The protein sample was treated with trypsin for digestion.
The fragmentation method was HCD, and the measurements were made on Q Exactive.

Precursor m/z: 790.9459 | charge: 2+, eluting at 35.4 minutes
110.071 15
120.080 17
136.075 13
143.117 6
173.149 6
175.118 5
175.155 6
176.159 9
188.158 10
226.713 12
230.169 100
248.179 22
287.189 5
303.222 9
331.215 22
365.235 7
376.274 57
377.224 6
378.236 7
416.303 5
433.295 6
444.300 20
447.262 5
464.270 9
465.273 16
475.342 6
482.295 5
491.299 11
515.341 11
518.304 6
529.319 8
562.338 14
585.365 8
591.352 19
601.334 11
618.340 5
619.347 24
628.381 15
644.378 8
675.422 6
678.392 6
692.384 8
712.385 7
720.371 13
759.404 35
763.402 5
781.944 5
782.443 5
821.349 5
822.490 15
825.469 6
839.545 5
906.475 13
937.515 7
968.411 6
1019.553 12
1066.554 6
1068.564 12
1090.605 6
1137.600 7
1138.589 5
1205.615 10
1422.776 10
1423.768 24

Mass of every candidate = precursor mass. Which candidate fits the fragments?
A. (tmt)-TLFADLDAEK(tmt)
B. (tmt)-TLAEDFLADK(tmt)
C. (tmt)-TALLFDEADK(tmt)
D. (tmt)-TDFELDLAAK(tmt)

Option B. Matched b and y fragment ions: 6 for A, 17 for B, 9 for C and 3 for D.

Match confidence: 0.99
Peak annotations:
376.274 y1
491.299 y2
562.338 y3
675.422 y4
822.490 y5
937.515 y6
1066.554 y7
1137.600 y8
331.215 b1
444.300 b2
515.341 b3
644.378 b4
759.404 b5
906.475 b6
1019.553 b7
1090.605 b8
1205.615 b9
303.222 a1
416.303 a2
781.944 p-H2O^2+
782.443 p-NH3^2+
120.080 imm F
230.169 tag ion
1138.589 y8 13C